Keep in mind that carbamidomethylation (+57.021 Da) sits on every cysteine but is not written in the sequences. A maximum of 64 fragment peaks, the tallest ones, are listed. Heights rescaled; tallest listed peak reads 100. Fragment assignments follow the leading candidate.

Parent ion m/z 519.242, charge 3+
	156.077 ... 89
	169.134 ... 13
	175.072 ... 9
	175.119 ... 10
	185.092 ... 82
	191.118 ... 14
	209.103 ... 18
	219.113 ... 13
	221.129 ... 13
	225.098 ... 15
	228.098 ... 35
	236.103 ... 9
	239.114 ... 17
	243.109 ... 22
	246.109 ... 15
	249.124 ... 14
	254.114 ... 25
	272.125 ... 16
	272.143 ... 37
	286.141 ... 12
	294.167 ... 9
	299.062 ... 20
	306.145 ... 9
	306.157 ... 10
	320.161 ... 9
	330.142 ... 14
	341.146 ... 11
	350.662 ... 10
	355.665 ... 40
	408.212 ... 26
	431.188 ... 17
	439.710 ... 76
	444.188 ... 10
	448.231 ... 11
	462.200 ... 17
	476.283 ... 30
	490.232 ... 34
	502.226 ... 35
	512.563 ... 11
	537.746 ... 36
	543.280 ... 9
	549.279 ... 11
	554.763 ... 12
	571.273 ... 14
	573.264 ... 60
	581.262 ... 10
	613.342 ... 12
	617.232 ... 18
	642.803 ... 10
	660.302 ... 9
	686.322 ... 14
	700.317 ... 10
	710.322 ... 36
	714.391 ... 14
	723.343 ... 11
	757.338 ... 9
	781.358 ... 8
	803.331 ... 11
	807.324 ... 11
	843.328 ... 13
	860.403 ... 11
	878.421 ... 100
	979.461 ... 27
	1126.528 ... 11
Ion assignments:
| m/z | ion |
|---|---|
| 156.077 | y1 |
| 175.072 | int SS |
| 185.092 | b2 |
| 191.118 | int AF-CO |
| 209.103 | int AH |
| 219.113 | int AF |
| 221.129 | int FT-CO |
| 225.098 | y2-H2O |
| 228.098 | int SSA-H2O |
| 243.109 | y2 |
| 246.109 | int SSA |
| 249.124 | int FT |
| 254.114 | b3-H2O |
| 272.125 | b3 |
| 306.145 | int SAF |
| 306.157 | int PAH |
| 320.161 | int AFT |
| 330.142 | y3 |
| 341.146 | b4-H2O |
| 355.665 | y7++ |
| 431.188 | y4 |
| 439.710 | y9++ |
| 448.231 | int PAHAA |
| 490.232 | y10++ |
| 502.226 | y5 |
| 549.279 | int PAHAAT |
| 554.763 | y11-H2O++ |
| 573.264 | y6 |
| 642.803 | y13++ |
| 660.302 | b7-H2O |
| 686.322 | y14++ |
| 710.322 | y7 |
| 781.358 | y8 |
| 860.403 | y9-H2O |
| 878.421 | y9 |
| 979.461 | y10 |
| 1126.528 | y11 |
Top hit: SPSSAFTPAHAATSSH
Match probability: 99%
Chemical formula: C66H98N20O24 | Calculated monoisotopic mass: 1554.7063 Da | Cleavages seen: 13 of 15 | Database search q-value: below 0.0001 | Source protein: PDZ and LIM domain protein 5 (Pdlim5, Q8CI51) | Protein's organism: Mus musculus

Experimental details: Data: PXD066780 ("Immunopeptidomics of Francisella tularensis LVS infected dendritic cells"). No digest: the peptides were measured without adding a protease. Analysis was carried out on Q Exactive.